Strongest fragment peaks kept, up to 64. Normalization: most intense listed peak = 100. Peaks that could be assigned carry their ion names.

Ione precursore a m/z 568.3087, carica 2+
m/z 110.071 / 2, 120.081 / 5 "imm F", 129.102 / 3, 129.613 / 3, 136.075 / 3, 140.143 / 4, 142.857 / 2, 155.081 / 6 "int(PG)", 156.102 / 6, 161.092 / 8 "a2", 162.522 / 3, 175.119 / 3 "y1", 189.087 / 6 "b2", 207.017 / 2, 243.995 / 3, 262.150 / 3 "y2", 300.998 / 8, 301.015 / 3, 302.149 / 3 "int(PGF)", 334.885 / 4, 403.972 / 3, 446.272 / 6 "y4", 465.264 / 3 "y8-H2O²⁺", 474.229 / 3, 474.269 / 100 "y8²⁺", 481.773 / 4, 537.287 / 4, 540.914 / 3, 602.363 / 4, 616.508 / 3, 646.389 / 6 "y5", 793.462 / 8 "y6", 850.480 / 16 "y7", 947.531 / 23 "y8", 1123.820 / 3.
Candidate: TSPGFK[+72.0211]ALSR
Confidence: 90%
Other candidates: none
Elemental formula: C50H82N14O16
Calculated monoisotopic mass: 1134.6033 Da
Precursor error: -0.4 ppm
Observed mass: 1134.603 Da
Stretches of unproven order: T1-S2, A7-L8

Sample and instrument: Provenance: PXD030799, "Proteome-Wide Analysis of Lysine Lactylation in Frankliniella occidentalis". The sample was taken from Frankliniella sp. BIOUG14947-G11. Conditions of this sample: material: whole insect; extract: anti-lactyllysine immunoaffinity enrichment. The protein sample was treated with trypsin for digestion. Instrument: Q Exactive HF (fragmentation by HCD).